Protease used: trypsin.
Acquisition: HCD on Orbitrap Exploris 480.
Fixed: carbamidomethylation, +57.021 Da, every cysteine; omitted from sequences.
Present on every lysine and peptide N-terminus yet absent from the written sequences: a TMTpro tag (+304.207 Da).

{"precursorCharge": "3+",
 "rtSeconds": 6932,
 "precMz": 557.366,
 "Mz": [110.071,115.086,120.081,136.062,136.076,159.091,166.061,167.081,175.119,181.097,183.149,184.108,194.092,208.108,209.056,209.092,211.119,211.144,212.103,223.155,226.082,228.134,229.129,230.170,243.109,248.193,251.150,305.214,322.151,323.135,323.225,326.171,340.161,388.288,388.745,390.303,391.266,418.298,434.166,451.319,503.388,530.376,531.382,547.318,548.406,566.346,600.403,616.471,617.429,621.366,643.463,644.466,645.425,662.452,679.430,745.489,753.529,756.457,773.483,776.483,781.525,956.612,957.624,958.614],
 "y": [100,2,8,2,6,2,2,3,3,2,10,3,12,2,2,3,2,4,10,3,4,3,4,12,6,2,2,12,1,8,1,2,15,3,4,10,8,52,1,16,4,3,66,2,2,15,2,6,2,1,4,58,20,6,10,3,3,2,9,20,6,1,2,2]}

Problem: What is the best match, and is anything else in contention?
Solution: LLIHLPLDK
Certainty: very high, 99%

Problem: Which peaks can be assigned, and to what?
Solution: 110.071 [Imm-H], 183.149 [int(LP-CO)], 211.144 [int(LP)], 223.155 [int(IH-CO)], 251.150 [int(IH)], 305.214 [intact tag], 326.171 [int(PLD)], 388.745 [y4++], 390.303 [a1], 391.266 [b4++], 418.298 [b1], 451.319 [y1], 503.388 [a2], 531.382 [b2], 566.346 [y2], 616.471 [a3], 644.466 [b3], 679.430 [y3], 753.529 [a4], 776.483 [y4], 781.525 [b4]

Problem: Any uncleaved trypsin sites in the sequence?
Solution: No site was missed.

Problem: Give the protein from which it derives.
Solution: Protein furry homolog-like (FRYL, O94915), residues 2029 to 2037.

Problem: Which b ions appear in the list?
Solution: b1, b2, b3 and b4.